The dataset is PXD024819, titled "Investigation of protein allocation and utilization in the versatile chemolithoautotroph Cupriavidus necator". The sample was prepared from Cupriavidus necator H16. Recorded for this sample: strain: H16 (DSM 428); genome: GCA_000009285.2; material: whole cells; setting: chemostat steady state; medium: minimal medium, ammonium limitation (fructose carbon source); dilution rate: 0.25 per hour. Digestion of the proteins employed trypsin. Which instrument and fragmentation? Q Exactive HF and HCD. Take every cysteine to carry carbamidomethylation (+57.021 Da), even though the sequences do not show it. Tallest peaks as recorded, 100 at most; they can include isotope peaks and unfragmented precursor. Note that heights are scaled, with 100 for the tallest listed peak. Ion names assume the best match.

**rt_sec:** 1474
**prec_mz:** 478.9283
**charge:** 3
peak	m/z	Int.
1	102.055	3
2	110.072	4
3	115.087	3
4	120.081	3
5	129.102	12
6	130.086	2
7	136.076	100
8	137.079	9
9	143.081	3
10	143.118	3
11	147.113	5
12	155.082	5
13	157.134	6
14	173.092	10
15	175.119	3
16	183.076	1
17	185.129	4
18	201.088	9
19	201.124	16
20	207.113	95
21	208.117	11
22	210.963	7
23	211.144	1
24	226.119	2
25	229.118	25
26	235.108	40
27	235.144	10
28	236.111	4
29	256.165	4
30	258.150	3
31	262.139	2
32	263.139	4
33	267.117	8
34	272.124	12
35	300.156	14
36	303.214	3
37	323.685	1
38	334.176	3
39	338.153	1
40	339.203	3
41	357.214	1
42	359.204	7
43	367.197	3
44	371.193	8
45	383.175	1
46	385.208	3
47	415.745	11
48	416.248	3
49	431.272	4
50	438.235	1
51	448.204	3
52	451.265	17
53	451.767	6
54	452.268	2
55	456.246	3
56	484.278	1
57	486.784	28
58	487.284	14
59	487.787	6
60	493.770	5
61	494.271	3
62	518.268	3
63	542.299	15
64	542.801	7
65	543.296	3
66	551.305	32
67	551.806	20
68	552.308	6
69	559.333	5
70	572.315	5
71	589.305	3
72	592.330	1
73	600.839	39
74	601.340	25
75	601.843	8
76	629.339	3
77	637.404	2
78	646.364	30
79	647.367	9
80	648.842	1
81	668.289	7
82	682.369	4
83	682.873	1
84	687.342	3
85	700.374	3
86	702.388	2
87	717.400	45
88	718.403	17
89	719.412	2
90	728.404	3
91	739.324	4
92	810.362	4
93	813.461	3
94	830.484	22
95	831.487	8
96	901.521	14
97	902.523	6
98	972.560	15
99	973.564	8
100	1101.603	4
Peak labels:
* 147.11 = y1 +K
* 303.21 = y2 +R
* 431.27 = y3 +Q
* 559.33 = y4 +Q
* 646.36 = y5 +S
* 323.69 = y5²⁺
* 717.40 = y6 +A
* 359.20 = y6²⁺
* 830.48 = y7 +L
* 415.75 = y7²⁺
* 901.52 = y8 +A
* 451.27 = y8²⁺
* 972.56 = y9 +A
* 486.78 = y9²⁺
* 1101.60 = y10 +E
* 551.31 = y10²⁺
* 600.84 = y11²⁺ +V
* 682.37 = y12²⁺ +Y
* 235.11 = b2 +AY
* 334.18 = b3 +V
* 129.10 = y1-H2O
* 130.09 = y1-NH3
* 629.34 = y5-NH3
* 813.46 = y7-NH3
* 592.33 = y11-NH3²⁺
* 207.11 = a2
* 115.09 = int. AA-CO
* 143.08 = int. AA
* 157.13 = int. AL-CO
* 173.09 = int. EA-CO
* 183.08 = int. EA-H2O
* 185.13 = int. AL
* 201.09 = int. EA
* 201.12 = int. VE-CO
* 229.12 = int. VE
* 235.14 = int. YV-CO
* 256.17 = int. AAL
* 263.14 = int. YV
* 272.12 = int. EAA
* 300.16 = int. VEA
* 371.19 = int. VEAA
* 385.21 = int. EAAL
* 102.06 = imm. E
* 136.08 = imm. Y
* 137.08 = imm. Y 13C
* 208.12 = a2 13C
* 236.11 = b2 13C
* 416.25 = y7²⁺ 13C
* 451.77 = y8²⁺ 13C
* 452.27 = y8²⁺ 13C2
* 487.28 = y9²⁺ 13C
* 487.79 = y9²⁺ 13C2
* 551.81 = y10²⁺ 13C
* 552.31 = y10²⁺ 13C2
* 601.34 = y11²⁺ 13C
* 601.84 = y11²⁺ 13C2
* 647.37 = y5 13C
* 682.87 = y12²⁺ 13C
* 718.40 = y6 13C
* 719.41 = y6 13C2
* 831.49 = y7 13C
* 902.52 = y8 13C
* 973.56 = y9 13C
Proposed sequence: AYVEAALASQQRK, very strong
Modifications: none | Elemental formula: C62H103N19O20 | Theoretical neutral mass: 1433.7627 Da | Intensity explained: 86% | Cleavages seen: 12 of 12 | Source protein: CTP synthase (pyrG, Q0KCE5) | Location: 536-548 | Species: Cupriavidus necator | Measured neutral mass: 1433.763 Da | Residues whose order the peaks leave open: none